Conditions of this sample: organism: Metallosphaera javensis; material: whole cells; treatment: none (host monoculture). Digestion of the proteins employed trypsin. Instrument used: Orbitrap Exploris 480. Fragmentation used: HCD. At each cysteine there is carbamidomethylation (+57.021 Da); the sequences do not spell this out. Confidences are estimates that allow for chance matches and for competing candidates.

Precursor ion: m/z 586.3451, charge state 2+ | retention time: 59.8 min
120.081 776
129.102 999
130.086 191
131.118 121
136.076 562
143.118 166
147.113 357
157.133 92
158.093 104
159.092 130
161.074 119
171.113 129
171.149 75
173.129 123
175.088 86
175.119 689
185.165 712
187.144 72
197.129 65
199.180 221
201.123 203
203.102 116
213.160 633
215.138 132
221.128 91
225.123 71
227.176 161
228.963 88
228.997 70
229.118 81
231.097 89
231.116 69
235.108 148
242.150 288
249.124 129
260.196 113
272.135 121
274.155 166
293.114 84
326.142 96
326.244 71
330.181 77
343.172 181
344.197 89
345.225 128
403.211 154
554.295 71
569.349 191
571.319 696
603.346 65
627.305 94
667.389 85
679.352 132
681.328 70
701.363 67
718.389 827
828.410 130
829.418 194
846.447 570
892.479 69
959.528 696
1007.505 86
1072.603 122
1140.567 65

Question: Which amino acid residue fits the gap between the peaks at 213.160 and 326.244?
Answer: Observed 113.084, residue mass 113.084, matched to leucine or isoleucine (L/I).

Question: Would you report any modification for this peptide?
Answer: No, none.

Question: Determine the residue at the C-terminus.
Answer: R, arginine.

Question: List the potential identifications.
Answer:
#1 VLLQFPEGLR (firm)

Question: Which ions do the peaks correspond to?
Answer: imm F 120.081, internal-GL-28 143.118, y1-17 158.093, internal-GL 171.113, y1 175.119, a2 185.165, internal-LL-28 199.180, b2 213.160, internal-LL 227.176, internal-LQ 242.150, b3 326.244, y3 345.225, y5-17 554.295, y5 571.319, y6-17 701.363, y6 718.389, y7-17 829.418, y7 846.447, y8 959.528

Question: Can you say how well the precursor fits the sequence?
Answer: Against the calculated m/z of 586.3453, the error is -0.4 ppm.

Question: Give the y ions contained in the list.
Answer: y1, y3, y5, y6, y7 and y8.

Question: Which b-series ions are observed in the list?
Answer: b2 and b3.

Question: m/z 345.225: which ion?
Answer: Identity of m/z 345.225: y3 - the last 3 residues (GLR), charge 1+.